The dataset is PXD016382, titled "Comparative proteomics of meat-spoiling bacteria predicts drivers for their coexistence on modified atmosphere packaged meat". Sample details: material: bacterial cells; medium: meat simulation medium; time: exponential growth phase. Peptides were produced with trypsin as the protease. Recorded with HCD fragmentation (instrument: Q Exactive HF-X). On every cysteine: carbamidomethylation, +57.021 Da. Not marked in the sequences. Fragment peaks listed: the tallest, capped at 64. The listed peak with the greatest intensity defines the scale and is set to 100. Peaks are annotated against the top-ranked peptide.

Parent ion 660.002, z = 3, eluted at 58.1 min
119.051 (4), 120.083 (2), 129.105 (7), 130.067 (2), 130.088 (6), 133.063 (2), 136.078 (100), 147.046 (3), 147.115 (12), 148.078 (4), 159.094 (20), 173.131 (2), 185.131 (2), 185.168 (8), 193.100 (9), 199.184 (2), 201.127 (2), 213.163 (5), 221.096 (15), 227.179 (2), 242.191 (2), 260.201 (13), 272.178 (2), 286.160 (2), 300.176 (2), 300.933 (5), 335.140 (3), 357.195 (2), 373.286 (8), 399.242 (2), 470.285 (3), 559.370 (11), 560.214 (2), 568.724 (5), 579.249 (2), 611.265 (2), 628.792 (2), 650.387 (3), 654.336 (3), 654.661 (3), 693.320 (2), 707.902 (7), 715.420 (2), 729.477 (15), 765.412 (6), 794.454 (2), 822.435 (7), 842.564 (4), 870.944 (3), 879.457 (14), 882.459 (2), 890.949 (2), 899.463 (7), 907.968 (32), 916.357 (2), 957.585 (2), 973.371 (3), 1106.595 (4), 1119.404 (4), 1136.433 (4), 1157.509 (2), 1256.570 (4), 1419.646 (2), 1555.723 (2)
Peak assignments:
mz,ion
147.12,y1
260.20,y2
373.29,y3
559.37,y4
729.48,y6
842.56,y7
957.59,y8
650.39,y11(2+)
707.90,y12(2+)
765.41,y13(2+)
822.44,y14(2+)
879.46,y15(2+)
907.97,y16(2+)
221.10,b2
335.14,b3
1136.43,b10
568.72,b10(2+)
1419.65,b13
129.11,y1-H2O
130.09,y1-NH3
242.19,y2-H2O
870.94,y15-NH3(2+)
899.46,y16-NH3(2+)
560.21,b10-NH3(2+)
193.10,a2
185.13,IA internal
199.18,LL-CO internal
227.18,LL internal
272.18,WL-CO internal
286.16,VW internal
300.18,WL internal
357.20,AVW internal
399.24,VWL internal
470.29,IAVW internal
136.08,immonium Y
159.09,immonium W
Candidates, best first:
- YGNNDDRADDIAVWLLK (high)
Elemental formula: C87H132N24O29; Monoisotopic mass: 1976.9592 Da; Explained intensity: 81%; Cleavages seen: 13 of 16; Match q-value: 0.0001; Order taken from the database: R7-D9, A12-V13